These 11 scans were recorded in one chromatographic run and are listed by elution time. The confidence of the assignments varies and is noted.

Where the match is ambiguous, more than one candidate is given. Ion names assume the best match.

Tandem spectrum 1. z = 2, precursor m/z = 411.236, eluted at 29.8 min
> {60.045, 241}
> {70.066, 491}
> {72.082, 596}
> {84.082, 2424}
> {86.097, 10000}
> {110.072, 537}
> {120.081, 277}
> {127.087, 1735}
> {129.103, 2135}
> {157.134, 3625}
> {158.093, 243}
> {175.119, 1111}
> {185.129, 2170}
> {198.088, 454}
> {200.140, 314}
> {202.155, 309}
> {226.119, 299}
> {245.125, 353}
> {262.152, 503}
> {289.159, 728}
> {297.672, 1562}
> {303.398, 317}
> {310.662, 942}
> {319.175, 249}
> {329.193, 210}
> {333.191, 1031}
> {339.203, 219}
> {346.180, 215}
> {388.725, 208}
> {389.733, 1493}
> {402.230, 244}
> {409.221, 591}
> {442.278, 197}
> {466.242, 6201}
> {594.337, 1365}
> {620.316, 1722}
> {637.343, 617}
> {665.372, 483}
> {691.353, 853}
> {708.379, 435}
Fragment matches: y1 175.119, y2 262.152, y3 409.221, y4 466.242, y5 637.343, y5++ 319.175, y6 708.379, b2 185.129, y1-NH3 158.093, y2-NH3 245.125, y5-NH3 620.316, y5-NH3++ 310.662, y6-NH3 691.353, y6-NH3++ 346.180, b3-NH3 339.203, a2 157.134, precursor-H2O++ 402.230, imm S 60.045, imm L/I 86.097, imm F 120.081
Top hit: LAK[Carbamyl]GFSR (prob. 0.90)

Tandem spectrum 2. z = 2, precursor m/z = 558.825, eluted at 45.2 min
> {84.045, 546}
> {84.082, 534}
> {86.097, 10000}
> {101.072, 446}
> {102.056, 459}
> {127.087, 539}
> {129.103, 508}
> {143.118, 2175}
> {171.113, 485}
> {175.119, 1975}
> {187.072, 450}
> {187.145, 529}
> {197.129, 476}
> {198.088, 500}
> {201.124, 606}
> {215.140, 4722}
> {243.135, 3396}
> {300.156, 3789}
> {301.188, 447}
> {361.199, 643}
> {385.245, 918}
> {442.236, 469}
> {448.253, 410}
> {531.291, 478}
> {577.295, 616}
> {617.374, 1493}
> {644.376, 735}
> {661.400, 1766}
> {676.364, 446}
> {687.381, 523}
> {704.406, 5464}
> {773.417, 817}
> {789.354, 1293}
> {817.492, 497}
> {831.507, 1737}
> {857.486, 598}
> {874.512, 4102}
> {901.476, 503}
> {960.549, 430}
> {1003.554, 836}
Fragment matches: y1 175.119, y5 617.374, y6 704.406, y7 817.492, y8 874.512, y9 1003.554, b2 243.135, b3 300.156, y6-NH3 687.381, y8-NH3 857.486, a2 215.140, GI-CO internal 143.118, GI internal 171.113, EG internal 187.072, IS internal 201.124, imm E-H2O 84.045, imm L/I 86.097, imm E 102.056
Top hit: IEGISGTK[Carbamyl]IR (prob. 0.90)

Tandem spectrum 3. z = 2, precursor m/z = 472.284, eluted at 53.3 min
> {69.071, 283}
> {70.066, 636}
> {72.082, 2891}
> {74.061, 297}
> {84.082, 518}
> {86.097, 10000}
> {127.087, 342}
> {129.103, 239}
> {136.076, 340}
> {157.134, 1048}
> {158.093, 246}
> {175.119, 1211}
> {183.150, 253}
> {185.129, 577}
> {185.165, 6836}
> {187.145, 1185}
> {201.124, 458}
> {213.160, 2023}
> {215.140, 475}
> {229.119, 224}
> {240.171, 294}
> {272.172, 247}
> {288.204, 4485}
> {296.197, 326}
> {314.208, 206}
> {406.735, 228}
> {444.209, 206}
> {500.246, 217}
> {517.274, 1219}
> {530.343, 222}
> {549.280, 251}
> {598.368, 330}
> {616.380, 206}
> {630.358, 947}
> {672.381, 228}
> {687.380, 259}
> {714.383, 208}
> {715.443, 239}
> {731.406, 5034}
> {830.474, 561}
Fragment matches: y1 175.119, y2 288.204, y4 517.274, y5 630.358, y6 731.406, y7 830.474, b2 213.160, b3 314.208, y1-NH3 158.093, y4-NH3 500.246, y6-NH3 714.383, y7-H2O++ 406.735, b3-H2O 296.197, a2 185.165, TI-CO internal 187.145, VT internal 201.124, TI internal 215.140, DL internal 229.119, TIND internal 444.209, imm V 72.082, imm T 74.061, imm L/I 86.097
Top hit: IVTINDLR (prob. 0.99)

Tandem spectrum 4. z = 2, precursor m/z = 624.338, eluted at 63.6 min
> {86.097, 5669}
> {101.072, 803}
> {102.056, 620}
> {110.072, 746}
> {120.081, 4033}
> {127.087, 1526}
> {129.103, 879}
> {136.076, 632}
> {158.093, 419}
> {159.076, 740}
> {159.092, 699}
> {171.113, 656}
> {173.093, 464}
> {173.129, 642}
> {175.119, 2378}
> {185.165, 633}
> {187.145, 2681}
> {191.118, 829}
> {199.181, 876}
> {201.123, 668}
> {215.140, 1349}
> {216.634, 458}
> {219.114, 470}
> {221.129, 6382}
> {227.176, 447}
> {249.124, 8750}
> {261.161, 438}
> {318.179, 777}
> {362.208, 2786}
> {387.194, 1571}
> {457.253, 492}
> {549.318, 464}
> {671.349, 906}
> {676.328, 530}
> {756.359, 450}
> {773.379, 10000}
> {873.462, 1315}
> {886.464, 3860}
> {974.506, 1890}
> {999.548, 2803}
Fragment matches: y1 175.119, y2 318.179, y5 676.328, y6 773.379, y6++ 387.194, y7 886.464, y8 999.548, b2 249.124, b3 362.208, y1-NH3 158.093, y6-NH3 756.359, a2 221.129, IL-CO internal 199.181, IL internal 227.176, FI internal 261.161, imm L/I 86.097, imm Q 101.072, imm E 102.056, imm F 120.081
Top hit: TFILPTQEE[Methyl]R (prob. 0.85); or TFILPTQE[Methyl]ER (prob. 0.05)
Too few site-determining ions to place the modification firmly.

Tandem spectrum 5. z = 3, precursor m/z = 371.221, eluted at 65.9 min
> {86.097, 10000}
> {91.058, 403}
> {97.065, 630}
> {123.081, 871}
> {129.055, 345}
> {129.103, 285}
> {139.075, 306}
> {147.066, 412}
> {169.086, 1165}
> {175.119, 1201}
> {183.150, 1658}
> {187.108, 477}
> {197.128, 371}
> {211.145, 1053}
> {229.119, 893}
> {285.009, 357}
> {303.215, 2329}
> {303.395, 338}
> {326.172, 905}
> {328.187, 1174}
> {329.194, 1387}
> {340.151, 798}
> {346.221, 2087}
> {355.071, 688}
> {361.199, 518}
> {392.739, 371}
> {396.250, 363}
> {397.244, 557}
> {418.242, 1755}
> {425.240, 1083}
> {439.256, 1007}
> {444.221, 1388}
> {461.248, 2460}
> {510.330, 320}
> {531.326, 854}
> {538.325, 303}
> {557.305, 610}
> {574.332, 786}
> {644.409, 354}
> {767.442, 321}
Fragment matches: y1 175.119, y2 346.221, y3 461.248, y4 574.332, y6++ 392.739, b2 229.119, b3 328.187, b4 425.240, b5 538.325, y2-NH3 329.194, y3-NH3 444.221, y4-NH3 557.305, y6-NH3 767.442, a4 397.244, a5 510.330, PL-CO internal 183.150, VP internal 197.128, PL internal 211.145, PLID internal 439.256, imm L/I 86.097
Top hit: IDVPLIDK[Carbamyl]R (prob. 0.90)

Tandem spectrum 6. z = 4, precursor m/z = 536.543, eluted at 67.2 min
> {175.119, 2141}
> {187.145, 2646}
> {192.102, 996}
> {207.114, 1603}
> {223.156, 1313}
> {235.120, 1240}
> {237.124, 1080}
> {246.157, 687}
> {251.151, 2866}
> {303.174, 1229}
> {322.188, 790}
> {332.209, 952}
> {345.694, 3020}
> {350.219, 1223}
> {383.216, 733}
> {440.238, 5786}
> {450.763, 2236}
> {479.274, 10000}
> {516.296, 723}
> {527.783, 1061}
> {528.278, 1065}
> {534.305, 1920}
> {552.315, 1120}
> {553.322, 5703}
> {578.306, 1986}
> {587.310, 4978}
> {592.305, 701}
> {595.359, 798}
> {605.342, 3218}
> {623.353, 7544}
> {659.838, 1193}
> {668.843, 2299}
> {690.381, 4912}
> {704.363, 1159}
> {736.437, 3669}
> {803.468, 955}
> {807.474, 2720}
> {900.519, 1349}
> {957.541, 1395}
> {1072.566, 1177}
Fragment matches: y1 175.119, y2 246.157, y3 383.216, y4 440.238, y5 553.322, y6 690.381, y6++ 345.694, y7 803.468, y8 900.519, y8++ 450.763, y9 957.541, y9++ 479.274, y10 1072.566, y11++ 587.310, y12++ 668.843, y13++ 704.363, b2 251.151, b3 350.219, b5 552.315, b6 623.353, b7 736.437, b8 807.474, y10-NH3++ 528.278, y11-H2O++ 578.306, y12-H2O++ 659.838, b3-H2O 332.209, b5-H2O 534.305, b6-H2O 605.342, b6-H2O++ 303.174, a2 223.156, a6 595.359
Top hit: HLVTTALAYTN[Deamidated]GPLHLGHAR (prob. 0.99)

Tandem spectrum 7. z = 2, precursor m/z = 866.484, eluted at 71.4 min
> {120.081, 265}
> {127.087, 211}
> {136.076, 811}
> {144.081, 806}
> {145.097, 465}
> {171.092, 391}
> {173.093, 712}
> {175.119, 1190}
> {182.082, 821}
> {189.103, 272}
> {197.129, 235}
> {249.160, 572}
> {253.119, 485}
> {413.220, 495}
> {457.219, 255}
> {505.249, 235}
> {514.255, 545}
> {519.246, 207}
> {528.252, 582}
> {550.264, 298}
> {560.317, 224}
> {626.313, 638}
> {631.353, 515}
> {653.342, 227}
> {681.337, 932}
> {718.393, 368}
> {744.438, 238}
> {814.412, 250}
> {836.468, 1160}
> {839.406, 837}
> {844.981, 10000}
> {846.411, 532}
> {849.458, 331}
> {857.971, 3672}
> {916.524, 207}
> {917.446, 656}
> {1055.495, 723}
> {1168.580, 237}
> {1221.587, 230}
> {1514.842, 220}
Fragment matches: y1 175.119, y6 718.393, y13-H2O 1514.842, precursor-NH3++ 857.971, imm Y 136.076
Top hit: [Carbamyl]-RVYPVKVEGMLIER (prob. 0.20); or RVYPVK[Carbamyl]VEGMLIER (prob. 0.10); or other (prob. 0.70)
Too few site-determining ions to place the modification firmly.

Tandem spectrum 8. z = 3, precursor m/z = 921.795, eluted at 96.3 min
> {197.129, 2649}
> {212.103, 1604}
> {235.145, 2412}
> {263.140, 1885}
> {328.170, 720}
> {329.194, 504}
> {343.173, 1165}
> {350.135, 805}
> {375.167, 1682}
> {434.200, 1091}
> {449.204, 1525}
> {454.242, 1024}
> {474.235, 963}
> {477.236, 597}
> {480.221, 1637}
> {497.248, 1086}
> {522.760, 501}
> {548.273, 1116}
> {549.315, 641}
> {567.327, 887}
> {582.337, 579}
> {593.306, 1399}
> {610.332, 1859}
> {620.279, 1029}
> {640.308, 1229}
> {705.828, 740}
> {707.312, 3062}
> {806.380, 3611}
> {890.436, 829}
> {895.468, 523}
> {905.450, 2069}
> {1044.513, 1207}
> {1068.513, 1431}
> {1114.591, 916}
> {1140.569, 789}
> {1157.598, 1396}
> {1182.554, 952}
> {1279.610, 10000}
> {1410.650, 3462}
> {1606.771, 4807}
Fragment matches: no assignments
Top hit: not identified

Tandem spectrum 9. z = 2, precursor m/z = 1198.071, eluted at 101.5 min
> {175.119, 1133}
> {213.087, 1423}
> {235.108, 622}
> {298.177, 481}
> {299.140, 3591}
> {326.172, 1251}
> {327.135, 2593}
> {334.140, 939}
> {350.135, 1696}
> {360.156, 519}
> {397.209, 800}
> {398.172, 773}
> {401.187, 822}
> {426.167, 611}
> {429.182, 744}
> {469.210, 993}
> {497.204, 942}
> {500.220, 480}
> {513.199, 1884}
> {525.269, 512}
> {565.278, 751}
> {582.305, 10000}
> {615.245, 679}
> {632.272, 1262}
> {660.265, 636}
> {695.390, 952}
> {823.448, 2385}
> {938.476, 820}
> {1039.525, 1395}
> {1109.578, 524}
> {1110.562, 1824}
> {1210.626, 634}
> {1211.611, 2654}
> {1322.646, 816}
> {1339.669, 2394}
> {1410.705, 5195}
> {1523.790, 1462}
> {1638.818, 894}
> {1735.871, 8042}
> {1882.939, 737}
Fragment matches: y1 175.119, y4 582.305, y5 695.390, y6 823.448, y7 938.476, y8 1039.525, y9 1110.562, y10 1211.611, y11 1339.669, y12 1410.705, y13 1523.790, y14 1638.818, y15 1735.871, y16 1882.939, b2 327.135, b3 398.172, b4 513.199, b5 660.265, y4-NH3 565.278, y11-NH3 1322.646, a2 299.140, a5 632.272, PD internal 213.087, YA internal 235.108, PDI internal 326.172, ADF internal 334.140, YAD internal 350.135, DFP internal 360.156, PDIA internal 397.209, YADF internal 497.204, PDIAQ internal 525.269
Top hit: YYADFPDIAQTATN[Deamidated]QIPFYR (prob. 0.98)

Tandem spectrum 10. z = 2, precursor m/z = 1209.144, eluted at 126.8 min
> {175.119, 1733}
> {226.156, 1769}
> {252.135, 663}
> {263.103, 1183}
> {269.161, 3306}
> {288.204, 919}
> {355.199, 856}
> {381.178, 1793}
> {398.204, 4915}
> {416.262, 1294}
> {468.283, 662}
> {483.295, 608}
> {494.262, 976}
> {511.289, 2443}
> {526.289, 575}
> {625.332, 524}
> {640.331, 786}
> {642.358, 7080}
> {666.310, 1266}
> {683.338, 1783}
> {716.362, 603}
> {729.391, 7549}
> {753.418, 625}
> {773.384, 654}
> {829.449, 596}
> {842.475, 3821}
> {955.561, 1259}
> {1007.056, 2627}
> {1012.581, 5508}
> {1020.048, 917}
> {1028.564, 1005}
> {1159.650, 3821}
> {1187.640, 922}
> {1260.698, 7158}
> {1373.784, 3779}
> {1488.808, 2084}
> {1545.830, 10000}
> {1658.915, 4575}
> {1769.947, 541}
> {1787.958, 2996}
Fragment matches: y1 175.119, y2 288.204, y3 416.262, y5 642.358, y6 729.391, y7 842.475, y8 955.561, y9 1012.581, y10 1159.650, y11 1260.698, y12 1373.784, y13 1488.808, y14 1545.830, y15 1658.915, y16 1787.958, y18++ 1028.564, b2 263.103, y5-NH3 625.332, y16-H2O 1769.947, y18-NH3++ 1020.048, PK[Carbamyl] internal 269.161, PK[Carbamyl]E internal 398.204, PK[Carbamyl]EI internal 511.289, PK[Carbamyl]EIGD internal 683.338
Top hit: FDVPK[Carbamyl]EIGDITFGLLSPEQIR (prob. 0.90)

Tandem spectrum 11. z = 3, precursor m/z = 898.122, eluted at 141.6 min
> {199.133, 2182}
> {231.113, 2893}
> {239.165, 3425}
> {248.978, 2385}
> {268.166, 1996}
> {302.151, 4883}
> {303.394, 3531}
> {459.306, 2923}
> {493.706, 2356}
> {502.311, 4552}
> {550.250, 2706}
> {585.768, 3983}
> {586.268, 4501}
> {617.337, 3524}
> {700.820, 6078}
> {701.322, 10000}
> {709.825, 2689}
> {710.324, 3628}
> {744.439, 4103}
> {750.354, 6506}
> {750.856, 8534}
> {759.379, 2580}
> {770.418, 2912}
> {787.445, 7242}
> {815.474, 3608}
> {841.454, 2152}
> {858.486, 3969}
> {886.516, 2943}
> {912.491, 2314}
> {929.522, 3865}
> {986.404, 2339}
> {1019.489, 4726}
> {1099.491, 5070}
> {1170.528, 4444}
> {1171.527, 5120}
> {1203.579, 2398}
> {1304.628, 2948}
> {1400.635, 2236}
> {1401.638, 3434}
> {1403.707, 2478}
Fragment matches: no assignments
Top hit: not identified

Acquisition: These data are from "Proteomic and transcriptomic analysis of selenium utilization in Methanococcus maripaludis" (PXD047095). The sample was taken from Methanococcus maripaludis. Sample conditions: strain: JJ (DSM 2067); genome: CP026606; material: cells; medium: McSe medium. Enzymatic digestion was performed using trypsin. Fragmentation by HCD; spectra measured on Q Exactive.